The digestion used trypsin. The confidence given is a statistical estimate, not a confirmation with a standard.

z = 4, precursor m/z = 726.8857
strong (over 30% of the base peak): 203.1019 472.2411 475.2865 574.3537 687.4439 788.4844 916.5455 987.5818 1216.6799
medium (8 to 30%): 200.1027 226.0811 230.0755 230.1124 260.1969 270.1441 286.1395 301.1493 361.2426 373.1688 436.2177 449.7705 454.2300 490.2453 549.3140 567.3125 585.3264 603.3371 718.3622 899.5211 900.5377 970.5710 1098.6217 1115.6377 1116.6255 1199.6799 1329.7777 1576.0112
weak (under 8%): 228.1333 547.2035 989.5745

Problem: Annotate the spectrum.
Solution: 200.1027 int AQ, 203.1019 b2, 228.1333 int NL, 230.0755 int ND, 230.1124 int TQ, 260.1969 y2, 286.1395 b3-H2O, 301.1493 int TQA, 361.2426 y3, 373.1688 b4-H2O, 449.7705 y8-H2O 2+, 472.2411 b5-H2O, 475.2865 y4, 490.2453 b5, 549.3140 y10-H2O 2+, 574.3537 y5, 585.3264 b6-H2O, 603.3371 b6, 687.4439 y6, 718.3622 b7, 788.4844 y7, 899.5211 y8-NH3, 916.5455 y8, 987.5818 y9, 1098.6217 y10-NH3, 1115.6377 y10, 1216.6799 y11, 1329.7777 y12

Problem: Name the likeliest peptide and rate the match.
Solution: TTTSVIDTTNDAQNLLTQAQTIVNTLK
P(correct): 99%